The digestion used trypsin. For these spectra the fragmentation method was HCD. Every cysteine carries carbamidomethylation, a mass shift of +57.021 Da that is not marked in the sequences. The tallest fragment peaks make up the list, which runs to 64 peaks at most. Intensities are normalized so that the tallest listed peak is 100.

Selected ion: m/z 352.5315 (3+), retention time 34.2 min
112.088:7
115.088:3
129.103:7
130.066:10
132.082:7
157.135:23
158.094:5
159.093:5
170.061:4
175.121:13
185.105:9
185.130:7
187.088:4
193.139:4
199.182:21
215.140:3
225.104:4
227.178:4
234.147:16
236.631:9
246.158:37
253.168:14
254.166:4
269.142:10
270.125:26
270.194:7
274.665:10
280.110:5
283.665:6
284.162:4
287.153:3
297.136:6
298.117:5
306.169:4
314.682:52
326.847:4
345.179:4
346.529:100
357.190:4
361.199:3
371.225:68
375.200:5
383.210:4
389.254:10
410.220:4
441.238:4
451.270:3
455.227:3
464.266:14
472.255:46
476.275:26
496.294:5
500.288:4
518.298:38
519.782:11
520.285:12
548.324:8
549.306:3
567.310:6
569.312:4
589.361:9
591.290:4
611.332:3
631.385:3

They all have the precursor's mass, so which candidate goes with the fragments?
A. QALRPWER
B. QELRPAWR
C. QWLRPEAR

Select C (QWLRPEAR). Totals of matched b and y ions: 3 for A, 4 for B and 9 for C.

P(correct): 0.99
Annotation: 175.121 y1, 246.158 y2, 375.200 y3, 472.255 y4, 236.631 y4^2+, 314.682 y5^2+, 371.225 y6^2+, 464.266 y7^2+, 441.238 b7^2+, 158.094 y1-NH3, 357.190 y3-H2O, 455.227 y4-NH3, 611.332 y5-NH3, 306.169 y5-NH3^2+, 297.136 b2-H2O, 410.220 b3-H2O, 567.310 b4-NH3, 283.665 b4-H2O^2+, 287.153 a2, 346.529 parent-H2O^3+, 270.194 int. LR, 383.210 int. RPE, 496.294 int. LRPE, 112.088 Imm-R-NH3, 159.093 Imm-W